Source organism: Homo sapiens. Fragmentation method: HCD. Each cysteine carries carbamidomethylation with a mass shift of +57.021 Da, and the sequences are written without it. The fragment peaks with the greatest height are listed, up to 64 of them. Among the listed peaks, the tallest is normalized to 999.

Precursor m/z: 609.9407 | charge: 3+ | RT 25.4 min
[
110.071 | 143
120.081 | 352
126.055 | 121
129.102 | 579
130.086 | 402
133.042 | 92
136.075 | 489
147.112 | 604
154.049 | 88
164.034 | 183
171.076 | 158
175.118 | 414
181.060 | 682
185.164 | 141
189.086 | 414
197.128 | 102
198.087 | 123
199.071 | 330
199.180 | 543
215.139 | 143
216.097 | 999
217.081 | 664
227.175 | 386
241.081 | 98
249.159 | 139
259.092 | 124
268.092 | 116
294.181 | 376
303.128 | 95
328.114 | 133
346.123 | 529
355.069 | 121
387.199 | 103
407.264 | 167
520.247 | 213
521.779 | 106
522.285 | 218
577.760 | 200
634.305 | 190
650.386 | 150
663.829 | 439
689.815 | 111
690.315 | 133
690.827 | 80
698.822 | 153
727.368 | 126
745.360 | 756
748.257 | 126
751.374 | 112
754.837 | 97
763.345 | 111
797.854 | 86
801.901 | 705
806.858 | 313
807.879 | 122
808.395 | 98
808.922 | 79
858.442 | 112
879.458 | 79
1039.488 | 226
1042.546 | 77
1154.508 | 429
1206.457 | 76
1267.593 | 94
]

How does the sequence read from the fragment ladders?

From precursor m/z 609.9407 and charge 3+, the neutral mass comes to 1826.800 Da.

y ions read from the C-terminal end; the starting point is water plus a proton (19.018):
y1 147.112: +128.094 = K
y2 294.181: +147.069 = F
y3 407.264: +113.083 = L/I
y4 522.285: +115.021 = D
y5 650.386: +128.101 = K
y7 879.458: +229.072 = a gap that fits D + N (order open)
y8 1039.488: +160.030 = C(+57.02)
y9 1154.508: +115.020 = D
y10 1267.593: +113.085 = L/I
Interval from the last y ion to the full peptide (MH+): 560.21 = residues left unassigned

Reading the b ions from the N-terminus, with a proton (1.007) as the start:
b2 216.097: +215.090 = a gap that fits N + T, or Q + S (order open)
b3 303.128: +87.031 = S

From b 303.128, y 1267.593 and the neutral mass: 258.09 = perhaps E + E

Result: (215.090 Da)S(258.09 Da)LDC(229.072 Da)KDLFK, incomplete where a mass is shown. L stands for leucine or isoleucine, which have the same mass.

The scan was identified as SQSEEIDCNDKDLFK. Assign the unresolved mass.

215.090 Da is SQ, whose residues add up to 215.091.
258.09 Da is EE, whose residues add up to 258.085.
229.072 Da is ND, whose residues add up to 229.070.
Total: 1826.799 Da calculated, 1826.800 Da from the precursor.

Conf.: 0.99
What each peak is: 147.112 (y1), 294.181 (y2), 407.264 (y3), 522.285 (y4), 650.386 (y5), 879.458 (y7), 1039.488 (y8), 520.247 (y8(2+)), 1154.508 (y9), 577.760 (y9(2+)), 1267.593 (y10), 634.305 (y10(2+)), 698.822 (y11(2+)), 763.345 (y12(2+)), 806.858 (y13(2+)), 216.097 (b2), 303.128 (b3), 129.102 (y1-H2O), 130.086 (y1-NH3), 689.815 (y11-H2O(2+)), 690.315 (y11-NH3(2+)), 754.837 (y12-NH3(2+)), 797.854 (y13-H2O(2+)), 198.087 (b2-H2O), 199.071 (b2-NH3), 328.114 (internal-SEE-H2O), 346.123 (internal-SEE), 120.081 (imm F), 133.042 (imm C(cam))